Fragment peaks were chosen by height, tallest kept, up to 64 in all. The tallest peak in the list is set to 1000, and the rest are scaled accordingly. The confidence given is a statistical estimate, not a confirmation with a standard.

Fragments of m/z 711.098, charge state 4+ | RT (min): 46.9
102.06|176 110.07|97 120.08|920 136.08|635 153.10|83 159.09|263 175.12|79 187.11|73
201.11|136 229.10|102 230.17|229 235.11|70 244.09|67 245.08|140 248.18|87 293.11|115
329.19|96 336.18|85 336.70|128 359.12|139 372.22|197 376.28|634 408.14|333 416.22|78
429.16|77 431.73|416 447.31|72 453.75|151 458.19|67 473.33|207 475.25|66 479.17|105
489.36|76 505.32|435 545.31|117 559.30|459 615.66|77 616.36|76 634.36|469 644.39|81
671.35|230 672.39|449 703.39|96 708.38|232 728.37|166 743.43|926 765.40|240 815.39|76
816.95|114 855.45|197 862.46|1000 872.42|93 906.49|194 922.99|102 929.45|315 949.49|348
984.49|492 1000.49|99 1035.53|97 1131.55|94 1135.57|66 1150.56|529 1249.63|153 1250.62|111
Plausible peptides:
1. (tmt)-TNNIAYEDVVGGEDWSPMEEK(tmt) (99%)
PTMs: a TMT 6/10/11-plex tag on the N-terminus and a TMT 6/10/11-plex tag on K21 | Formula: C118[13C]8H191N27[15N]2O43S | Monoisotopic mass: 2840.3580 Da | Intensity explained: 63% | Bonds covered: 14 of 20 | Observed mass: 2840.363 Da | Residues the ladder does not order: T1-N3, V10-D14
Peaks accounted for: imm E (102.06) | imm Y (136.08) | imm W (159.09) | int(PM-CO) (201.11) | int(PM) (229.10) | tag ion (230.17) | int(AY) (235.11) | int(GGE) (244.09) | int(ED) (245.08) | int(YE) (293.11) | int(GGED) (359.12) | y1 (376.28) | int(YED) (408.14) | y5 2+ (431.73) | y6 2+ (475.25) | int(AYED) (479.17) | y2 (505.32) | b3 (559.30) | y3 (634.36) | a4 (644.39) | b4 (672.39) | b5 (743.43) | y4 (765.40) | y5 (862.46) | b6 (906.49) | y6 (949.49) | b7 (1035.53) | y7 (1135.57) | b8 (1150.56) | b9 (1249.63)

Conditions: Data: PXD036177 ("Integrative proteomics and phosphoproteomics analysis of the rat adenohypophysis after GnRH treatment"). Sample species: Rattus norvegicus. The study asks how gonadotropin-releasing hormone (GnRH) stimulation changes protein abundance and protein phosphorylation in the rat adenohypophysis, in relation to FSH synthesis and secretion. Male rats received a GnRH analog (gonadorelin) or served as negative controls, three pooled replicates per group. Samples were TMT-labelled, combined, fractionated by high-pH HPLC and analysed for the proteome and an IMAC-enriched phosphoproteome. Protein cleavage by trypsin. Fragmentation was carried out by HCD, with Q Exactive HF as the instrument.